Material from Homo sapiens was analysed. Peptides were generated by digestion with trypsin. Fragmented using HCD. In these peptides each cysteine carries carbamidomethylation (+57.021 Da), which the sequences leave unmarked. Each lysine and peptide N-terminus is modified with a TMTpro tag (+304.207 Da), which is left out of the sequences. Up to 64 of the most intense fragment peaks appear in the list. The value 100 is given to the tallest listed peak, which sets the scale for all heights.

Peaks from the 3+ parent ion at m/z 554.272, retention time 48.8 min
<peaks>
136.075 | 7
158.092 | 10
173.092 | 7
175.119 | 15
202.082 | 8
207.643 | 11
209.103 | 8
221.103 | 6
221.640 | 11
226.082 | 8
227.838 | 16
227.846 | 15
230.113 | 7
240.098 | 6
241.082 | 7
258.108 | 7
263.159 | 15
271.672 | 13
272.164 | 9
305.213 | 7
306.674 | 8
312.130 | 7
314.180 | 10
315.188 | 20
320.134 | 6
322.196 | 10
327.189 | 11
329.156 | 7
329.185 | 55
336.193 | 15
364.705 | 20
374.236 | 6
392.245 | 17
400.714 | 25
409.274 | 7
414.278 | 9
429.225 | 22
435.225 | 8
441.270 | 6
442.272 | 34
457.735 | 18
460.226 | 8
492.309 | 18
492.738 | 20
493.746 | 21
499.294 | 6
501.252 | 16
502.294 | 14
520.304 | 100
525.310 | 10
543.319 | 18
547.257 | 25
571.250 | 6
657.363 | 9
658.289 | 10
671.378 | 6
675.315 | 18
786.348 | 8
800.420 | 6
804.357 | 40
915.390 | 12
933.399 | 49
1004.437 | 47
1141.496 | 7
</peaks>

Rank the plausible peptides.
SQHAEEQSNNGR
Probability correct: 0.99
Other contenders: n/a

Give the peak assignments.
* 158.092 = y1-NH3
* 175.119 = y1
* 202.082 = SN internal
* 209.103 = HA internal
* 230.113 = EQ-CO internal
* 240.098 = EQ-H2O internal
* 258.108 = EQ internal
* 305.213 = intact tag
* 329.156 = y3-NH3
* 329.185 = b3^2+
* 364.705 = b4^2+
* 392.245 = b1
* 429.225 = b5^2+
* 460.226 = y4
* 492.309 = a2
* 493.746 = b6^2+
* 502.294 = b2-H2O
* 520.304 = b2
* 547.257 = y5
* 571.250 = y10^2+
* 657.363 = b3
* 658.289 = y6-NH3
* 675.315 = y6
* 786.348 = y7-H2O
* 804.357 = y7
* 915.390 = y8-H2O
* 933.399 = y8
* 1004.437 = y9
* 1141.496 = y10